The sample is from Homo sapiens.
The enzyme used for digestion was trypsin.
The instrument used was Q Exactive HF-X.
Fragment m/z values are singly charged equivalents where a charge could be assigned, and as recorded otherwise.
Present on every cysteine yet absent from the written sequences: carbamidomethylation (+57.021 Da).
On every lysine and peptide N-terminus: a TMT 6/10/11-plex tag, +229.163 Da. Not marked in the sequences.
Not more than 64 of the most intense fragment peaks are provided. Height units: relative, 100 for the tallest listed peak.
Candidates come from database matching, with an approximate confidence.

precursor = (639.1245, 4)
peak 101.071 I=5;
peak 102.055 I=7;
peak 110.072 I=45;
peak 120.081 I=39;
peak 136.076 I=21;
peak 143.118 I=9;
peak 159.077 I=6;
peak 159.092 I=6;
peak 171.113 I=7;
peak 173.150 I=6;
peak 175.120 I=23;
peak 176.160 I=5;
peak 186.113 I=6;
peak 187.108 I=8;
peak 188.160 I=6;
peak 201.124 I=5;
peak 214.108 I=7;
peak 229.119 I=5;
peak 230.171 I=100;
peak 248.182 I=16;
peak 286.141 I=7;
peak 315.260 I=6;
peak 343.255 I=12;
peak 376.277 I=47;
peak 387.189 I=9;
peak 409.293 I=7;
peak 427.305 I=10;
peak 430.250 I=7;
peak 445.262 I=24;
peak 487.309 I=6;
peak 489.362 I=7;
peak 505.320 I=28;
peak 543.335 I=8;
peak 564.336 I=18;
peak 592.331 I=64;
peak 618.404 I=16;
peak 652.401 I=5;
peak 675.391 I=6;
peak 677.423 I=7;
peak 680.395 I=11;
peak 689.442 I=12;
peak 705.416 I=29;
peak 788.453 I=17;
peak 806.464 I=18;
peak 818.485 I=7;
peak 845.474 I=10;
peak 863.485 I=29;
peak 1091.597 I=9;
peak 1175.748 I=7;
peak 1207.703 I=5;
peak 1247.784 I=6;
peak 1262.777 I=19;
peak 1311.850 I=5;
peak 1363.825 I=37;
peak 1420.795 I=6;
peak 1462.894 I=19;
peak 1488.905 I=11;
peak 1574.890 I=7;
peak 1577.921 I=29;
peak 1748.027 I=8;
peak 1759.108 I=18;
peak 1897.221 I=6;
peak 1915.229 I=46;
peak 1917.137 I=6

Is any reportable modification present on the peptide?
No, none to report.

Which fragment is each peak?
102.055: E immonium, 120.081: F immonium, 143.118: GI-CO internal, 159.077: TG internal, 171.113: GI internal, 201.124: VT internal, 229.119: ID internal, 230.171: cleaved tag, 286.141: GID internal, 376.277: y1, 387.189: TGID internal, 445.262: b3, 487.309: y2-H2O, 505.320: y2, 564.336: y11 3+, 592.331: b4, 618.404: y3, 675.391: TSKE internal, 677.423: a5, 689.442: y4, 705.416: b5, 788.453: b6-H2O, 806.464: b6, 818.485: y5, 845.474: b7-H2O, 863.485: b7, 1091.597: b9, 1175.748: y6, 1262.777: y7, 1363.825: y8, 1462.894: y9, 1577.921: y10, 1748.027: y12

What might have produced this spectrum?
AGSFITGIDVTSKEAIEK
Confidence: 99%

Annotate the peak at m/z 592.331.
m/z 592.331, ion b4, the first 4 residues (AGSF), charge 1+.

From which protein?
Nuclear cap-binding protein subunit 3 (NCBP3, Q53F19), residues 71 to 88.

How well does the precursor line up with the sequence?
The m/z calculates to 639.1240, so the error is +0.7 ppm.

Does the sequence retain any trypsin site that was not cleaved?
No cut occurred after K13, so the count is 1.